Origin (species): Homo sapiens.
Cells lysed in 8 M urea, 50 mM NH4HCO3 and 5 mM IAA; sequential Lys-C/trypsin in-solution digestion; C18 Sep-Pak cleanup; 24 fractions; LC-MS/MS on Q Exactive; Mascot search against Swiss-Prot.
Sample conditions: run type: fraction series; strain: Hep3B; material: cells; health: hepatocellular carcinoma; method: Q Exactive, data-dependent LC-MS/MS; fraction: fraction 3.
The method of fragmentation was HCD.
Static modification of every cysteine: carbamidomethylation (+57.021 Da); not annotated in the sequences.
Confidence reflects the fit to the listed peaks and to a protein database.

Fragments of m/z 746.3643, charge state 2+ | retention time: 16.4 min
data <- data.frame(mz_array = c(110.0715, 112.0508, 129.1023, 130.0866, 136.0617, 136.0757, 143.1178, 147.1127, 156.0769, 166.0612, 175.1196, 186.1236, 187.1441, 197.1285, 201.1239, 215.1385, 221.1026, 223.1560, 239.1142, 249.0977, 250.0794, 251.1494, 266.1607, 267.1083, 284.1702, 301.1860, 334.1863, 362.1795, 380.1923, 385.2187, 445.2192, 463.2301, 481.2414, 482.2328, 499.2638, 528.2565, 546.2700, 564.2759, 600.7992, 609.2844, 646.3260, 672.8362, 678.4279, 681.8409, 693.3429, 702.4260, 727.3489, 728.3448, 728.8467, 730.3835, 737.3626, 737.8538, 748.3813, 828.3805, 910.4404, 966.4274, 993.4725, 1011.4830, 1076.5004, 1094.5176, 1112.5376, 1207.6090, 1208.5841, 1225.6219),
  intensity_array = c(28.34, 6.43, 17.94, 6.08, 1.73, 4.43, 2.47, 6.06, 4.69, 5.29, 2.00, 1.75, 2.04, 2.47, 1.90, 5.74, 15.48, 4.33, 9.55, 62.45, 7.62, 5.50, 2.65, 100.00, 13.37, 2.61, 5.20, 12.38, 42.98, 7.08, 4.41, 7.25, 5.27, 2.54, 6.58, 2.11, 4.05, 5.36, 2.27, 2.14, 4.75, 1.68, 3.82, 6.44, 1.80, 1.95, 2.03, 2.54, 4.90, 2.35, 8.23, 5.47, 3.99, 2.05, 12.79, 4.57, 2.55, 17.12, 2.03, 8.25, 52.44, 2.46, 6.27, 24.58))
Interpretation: EHITTYTFNTHK
Certainty: 99%
Chemical formula: C67H98N18O21
Error: -0.9 ppm
Backbone bonds with an ion: 10 of 11
Taxon: Homo sapiens
Neutral mass: 1490.714 Da
Residues the ladder does not order: Y6-T7
Identified fragments:
110.0715: immonium H
129.1023: y1-H2O
130.0866: y1-NH3
136.0757: immonium Y
147.1127: y1
187.1441: IT-CO internal
197.1285: IT-H2O internal
215.1385: IT internal
223.1560: HI-CO internal
239.1142: a2
249.0977: b2-H2O
251.1494: HI internal
266.1607: y2-H2O
267.1083: b2
284.1702: y2
362.1795: b3-H2O
380.1923: b3
385.2187: y3
463.2301: b4-H2O
481.2414: b4
482.2328: y4-NH3
499.2638: y4
564.2759: b5-H2O
646.3260: y5
672.8362: y11-H2O++
681.8409: y11++
727.3489: b6-H2O
737.3626: p-H2O++
737.8538: p-NH3++
828.3805: b7-H2O
910.4404: y7
993.4725: b8
1011.4830: y8
1094.5176: y9-H2O
1112.5376: y9
1207.6090: y10-H2O
1208.5841: y10-NH3
1225.6219: y10